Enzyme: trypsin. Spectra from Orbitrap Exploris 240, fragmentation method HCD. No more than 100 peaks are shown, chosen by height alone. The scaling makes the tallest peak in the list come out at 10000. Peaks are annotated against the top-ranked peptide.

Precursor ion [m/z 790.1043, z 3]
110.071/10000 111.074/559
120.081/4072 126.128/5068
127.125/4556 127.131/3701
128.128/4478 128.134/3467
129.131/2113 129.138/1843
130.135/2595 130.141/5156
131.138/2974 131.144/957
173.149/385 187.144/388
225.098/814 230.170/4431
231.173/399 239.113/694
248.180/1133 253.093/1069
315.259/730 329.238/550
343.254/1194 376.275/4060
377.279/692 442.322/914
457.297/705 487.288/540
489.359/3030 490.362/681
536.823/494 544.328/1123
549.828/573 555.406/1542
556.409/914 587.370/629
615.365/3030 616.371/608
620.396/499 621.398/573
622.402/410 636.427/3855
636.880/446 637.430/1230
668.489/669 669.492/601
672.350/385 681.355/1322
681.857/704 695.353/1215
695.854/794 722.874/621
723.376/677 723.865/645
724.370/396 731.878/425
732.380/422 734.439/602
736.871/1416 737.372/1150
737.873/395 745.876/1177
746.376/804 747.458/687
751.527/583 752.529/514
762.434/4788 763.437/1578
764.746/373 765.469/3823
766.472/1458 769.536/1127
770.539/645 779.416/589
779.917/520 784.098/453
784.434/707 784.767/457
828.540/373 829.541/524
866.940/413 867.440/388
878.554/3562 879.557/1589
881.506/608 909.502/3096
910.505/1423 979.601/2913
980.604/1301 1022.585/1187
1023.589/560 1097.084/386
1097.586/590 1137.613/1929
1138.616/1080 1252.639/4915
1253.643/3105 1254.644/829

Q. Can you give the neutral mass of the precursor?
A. 2367.291 Da, the result of (m/z minus 1.00728) times 3.

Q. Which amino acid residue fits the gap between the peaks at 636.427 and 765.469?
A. Subtraction gives 129.042, which matches the residue mass of glutamate (E) (129.043).

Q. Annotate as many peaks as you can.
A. 376.275: y1, 489.359: y2, 636.427: y3, 765.469: y4, 878.554: y5, 979.601: y6, 343.254: b1, 457.297: b2, 544.328: b3, 615.365: b4, 762.434: b5, 909.502: b6, 1022.585: b7, 1137.613: b8, 1252.639: b9, 695.353: b10 2+, 745.876: b11 2+, 866.940: b13 2+, 747.458: y4-H2O, 549.828: y7-H2O 2+, 736.871: b11-H2O 2+, 315.259: a1, 587.370: a4, 734.439: a5, 881.506: a6, 784.098: parent-H2O 3+, 225.098: DH-CO internal, 239.113: HT internal, 253.093: DH internal, 110.071: immonium H, 120.081: immonium F, 230.170: whole tag, 126.128: reporter, 127.125: reporter, 127.131: reporter, 128.128: reporter, 128.134: reporter, 129.131: reporter, 129.138: reporter, 130.135: reporter, 130.141: reporter, 131.138: reporter, 131.144: reporter, 111.074: immonium H isotope, 231.173: whole tag isotope, 377.279: y1 isotope, 490.362: y2 isotope, 616.371: b4 isotope, 637.430: y3 isotope, 695.854: b10 2+ isotope, 737.372: b11-H2O 2+ isotope, 737.873: b11-H2O 2+ 2nd isotope, 746.376: b11 2+ isotope, 763.437: b5 isotope, 766.472: y4 isotope, 784.434: parent-H2O 3+ isotope, 784.767: parent-H2O 3+ 2nd isotope, 867.440: b13 2+ isotope, 879.557: y5 isotope, 910.505: b6 isotope, 980.604: y6 isotope, 1023.589: b7 isotope, 1138.616: b8 isotope, 1253.643: b9 isotope, 1254.644: b9 2nd isotope

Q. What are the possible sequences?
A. (tmt)-INSAFFLDDHTLEFLK(tmt)
Confidence in the match: confident, 99%

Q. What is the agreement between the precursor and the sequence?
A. m/z (calc) = 790.1033; error = +1.3 ppm.